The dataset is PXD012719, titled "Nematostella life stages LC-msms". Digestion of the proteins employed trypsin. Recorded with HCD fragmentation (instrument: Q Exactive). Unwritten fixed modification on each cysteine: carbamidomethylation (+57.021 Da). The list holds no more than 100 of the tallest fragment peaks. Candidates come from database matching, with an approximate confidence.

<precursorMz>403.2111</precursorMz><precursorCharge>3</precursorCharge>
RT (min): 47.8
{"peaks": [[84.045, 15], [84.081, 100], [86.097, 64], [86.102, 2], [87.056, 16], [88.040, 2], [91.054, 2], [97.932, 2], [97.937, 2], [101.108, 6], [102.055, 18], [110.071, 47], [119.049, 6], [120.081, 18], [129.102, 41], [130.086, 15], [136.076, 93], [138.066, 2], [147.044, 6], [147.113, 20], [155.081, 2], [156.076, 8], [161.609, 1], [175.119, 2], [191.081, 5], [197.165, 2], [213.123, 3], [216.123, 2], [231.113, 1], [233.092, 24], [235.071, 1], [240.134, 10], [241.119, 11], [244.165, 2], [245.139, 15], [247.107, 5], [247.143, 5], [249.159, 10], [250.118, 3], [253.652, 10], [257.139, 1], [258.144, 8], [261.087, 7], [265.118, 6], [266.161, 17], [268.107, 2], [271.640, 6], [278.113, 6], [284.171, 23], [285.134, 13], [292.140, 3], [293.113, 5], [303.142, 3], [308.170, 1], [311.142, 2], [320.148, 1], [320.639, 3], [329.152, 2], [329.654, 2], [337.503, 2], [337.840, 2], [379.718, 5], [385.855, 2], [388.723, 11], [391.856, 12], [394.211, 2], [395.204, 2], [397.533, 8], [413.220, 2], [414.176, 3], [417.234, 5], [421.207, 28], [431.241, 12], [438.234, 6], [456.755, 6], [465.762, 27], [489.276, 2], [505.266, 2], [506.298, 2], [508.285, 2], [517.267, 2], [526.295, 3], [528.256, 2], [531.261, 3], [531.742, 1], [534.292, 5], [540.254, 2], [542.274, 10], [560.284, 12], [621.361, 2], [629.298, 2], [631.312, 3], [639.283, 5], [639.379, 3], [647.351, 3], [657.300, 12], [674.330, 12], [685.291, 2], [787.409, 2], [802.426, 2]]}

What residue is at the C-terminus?
Lysine [K].

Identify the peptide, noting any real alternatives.
YNPGHLIEHK, firm, 99%

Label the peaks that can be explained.
147.113 y1
284.171 y2
526.295 y4
639.379 y5
388.723 y6^2
417.234 y7^2
465.762 y8^2
278.113 b2
531.261 b9^2
129.102 y1-18
130.086 y1-17
266.161 y2-18
395.204 y3-18
508.285 y4-18
379.718 y6-18^2
456.755 y8-18^2
261.087 b2-17
414.176 b4-18
250.118 a2
397.533 precursor-17^3
292.140 internal-PGH
308.170 internal-GHL
647.351 internal-PGHLIE
84.045 immonium E-18
84.081 immonium K-17
86.097 immonium L/I
87.056 immonium N
101.108 immonium K
102.055 immonium E
110.071 immonium H
136.076 immonium Y

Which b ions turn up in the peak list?
b2 and b9.

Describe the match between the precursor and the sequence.
Compared with the calculated m/z (403.2121), the error amounts to -2.6 ppm.

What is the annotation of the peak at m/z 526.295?
The ion y4 gives the peak at m/z 526.295; it corresponds to the last 4 residues (IEHK), charge 1+.